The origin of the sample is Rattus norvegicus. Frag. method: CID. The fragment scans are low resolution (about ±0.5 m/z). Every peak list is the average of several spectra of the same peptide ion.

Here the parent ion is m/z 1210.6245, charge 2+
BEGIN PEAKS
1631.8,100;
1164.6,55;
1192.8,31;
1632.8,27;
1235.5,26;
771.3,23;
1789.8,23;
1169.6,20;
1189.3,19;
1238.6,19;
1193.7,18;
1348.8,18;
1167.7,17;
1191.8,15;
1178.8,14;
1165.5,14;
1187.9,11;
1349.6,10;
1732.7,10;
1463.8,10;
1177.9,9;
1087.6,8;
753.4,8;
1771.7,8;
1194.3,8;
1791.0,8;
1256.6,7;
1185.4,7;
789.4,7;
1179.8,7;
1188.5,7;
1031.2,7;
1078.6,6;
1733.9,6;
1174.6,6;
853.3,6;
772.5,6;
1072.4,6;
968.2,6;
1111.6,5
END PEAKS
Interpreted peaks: 853.3: y7, 968.2: y8 +D, 1164.6: y10 +PV, 1235.5: y11 +A, 1348.8: y12 +L, 1463.8: y13 +D, 1631.8: y15 +PA, 1732.7: y16 +T, 1789.8: y17 +G, 1031.2: y20²⁺ +GTL, 1087.6: y21²⁺ +I, 789.4: b8, 1072.4: b11 +PAD, 1185.4: b12 +L, 1256.6: b13 +A, 1078.6: y21-H2O²⁺, 771.3: b8-H2O, 1167.7: b12-H2O, 1238.6: b13-H2O, 1165.5: y10 iso1, 1632.8: y15 iso1, 1791.0: y17 iso1
Matches:
#1 M(+15.99)VIGTLGTPADLAPVDVEFSFPK, very high, 99%
PTMs: oxidation on M1; Chemical formula: C111H174N24O34S; Share of listed intensity explained: 66%; Backbone bonds with an ion: 11 of 22; Species: Rattus norvegicus; Stretches of unproven order: M1-V2, G4-L6, P9-A10, P14-V15, V17-K23